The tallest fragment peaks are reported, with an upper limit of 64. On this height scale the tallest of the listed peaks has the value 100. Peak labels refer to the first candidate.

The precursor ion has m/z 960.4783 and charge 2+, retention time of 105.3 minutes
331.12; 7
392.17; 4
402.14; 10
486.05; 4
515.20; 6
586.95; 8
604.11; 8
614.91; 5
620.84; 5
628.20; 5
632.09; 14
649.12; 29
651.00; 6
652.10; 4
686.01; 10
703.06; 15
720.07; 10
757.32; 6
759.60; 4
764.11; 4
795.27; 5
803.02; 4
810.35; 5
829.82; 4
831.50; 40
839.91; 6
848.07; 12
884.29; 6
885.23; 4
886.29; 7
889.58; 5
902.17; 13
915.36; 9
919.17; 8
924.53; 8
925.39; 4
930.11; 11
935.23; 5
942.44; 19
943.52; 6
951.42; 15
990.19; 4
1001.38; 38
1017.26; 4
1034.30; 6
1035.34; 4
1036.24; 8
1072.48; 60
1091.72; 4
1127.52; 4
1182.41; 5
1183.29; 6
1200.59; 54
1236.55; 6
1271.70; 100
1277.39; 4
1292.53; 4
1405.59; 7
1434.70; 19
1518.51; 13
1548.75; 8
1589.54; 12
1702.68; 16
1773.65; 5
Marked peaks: 331.12: y3; 402.14: y4; 515.20: y5; 628.20: y6; 757.32: y7; 886.29: y8; 1001.38: y9; 1072.48: y10; 1200.59: y11; 1271.70: y12; 1434.70: y13; 1548.75: y14; 486.05: b4; 649.12: b5; 720.07: b6; 848.07: b7; 919.17: b8; 1034.30: b9; 1292.53: b11; 1405.59: b12; 1518.51: b13; 1589.54: b14; 1702.68: b15; 1773.65: b16; 1182.41: y11-H2O; 632.09: b5-NH3; 703.06: b6-NH3; 902.17: b8-NH3; 1017.26: b9-NH3; 831.50: y15++ or b7-NH3; 951.42: precursor-H2O++; 1035.34: b9 M+1
First choice: AWNNYAQADEELLALAK (secure, 99%)
PTMs: none
Elemental formula: C86H130N22O28
Calculated mass: 1918.9425 Da
Error: -0.2 ppm
Intensity explained: 74%
Bonds covered: 14 of 16
Order taken from the database: A1-N3

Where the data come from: The proteins underwent trypsin digestion. Acquisition: CID on Orbitrap Fusion Lumos. Expect fragment mass errors of up to 0.5 m/z.